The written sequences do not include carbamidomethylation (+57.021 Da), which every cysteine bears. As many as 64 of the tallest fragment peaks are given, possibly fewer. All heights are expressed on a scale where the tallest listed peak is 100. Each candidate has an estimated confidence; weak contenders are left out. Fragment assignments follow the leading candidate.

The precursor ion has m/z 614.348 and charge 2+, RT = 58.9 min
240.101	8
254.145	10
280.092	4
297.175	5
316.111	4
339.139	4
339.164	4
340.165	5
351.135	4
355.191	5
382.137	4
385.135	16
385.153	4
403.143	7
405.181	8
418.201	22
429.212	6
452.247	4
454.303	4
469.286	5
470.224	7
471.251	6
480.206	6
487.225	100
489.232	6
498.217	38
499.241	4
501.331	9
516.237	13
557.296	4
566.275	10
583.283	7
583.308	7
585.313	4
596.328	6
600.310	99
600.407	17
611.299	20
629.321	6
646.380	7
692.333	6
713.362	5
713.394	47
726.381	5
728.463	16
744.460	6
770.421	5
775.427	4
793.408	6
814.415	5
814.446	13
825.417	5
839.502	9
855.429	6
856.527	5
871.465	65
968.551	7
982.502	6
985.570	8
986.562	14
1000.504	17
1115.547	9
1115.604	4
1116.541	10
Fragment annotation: 501.331 = y4, 600.407 = y5 +V, 728.463 = y6 +Q, 856.527 = y7 +Q, 985.570 = y8 +E, 855.429 = b7, 839.502 = y7-NH3, 968.551 = y8-NH3
Sequence: EIEQQVQILK 90%
Mods: none; Formula: C54H94N14O18; Calculated monoisotopic mass: 1226.6871 Da; Matched intensity: 10%; Bonds covered: 6 of 9; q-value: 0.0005; Protein match: Endocytosis protein end4 (end4, Q9P6L5); Location: 1068-1077; Taxon: Schizosaccharomyces pombe; Observed mass: 1226.681 Da; Order not shown by the fragments: E1-I2, I8-K10

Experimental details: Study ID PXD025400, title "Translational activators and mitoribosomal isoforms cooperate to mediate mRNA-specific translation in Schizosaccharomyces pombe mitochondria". Derived from Schizosaccharomyces pombe 927. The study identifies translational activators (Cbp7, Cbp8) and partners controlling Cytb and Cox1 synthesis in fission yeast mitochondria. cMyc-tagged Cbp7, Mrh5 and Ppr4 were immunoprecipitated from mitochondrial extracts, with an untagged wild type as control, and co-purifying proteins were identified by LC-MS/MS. Enzyme: trypsin. MS instrument: timsTOF Pro.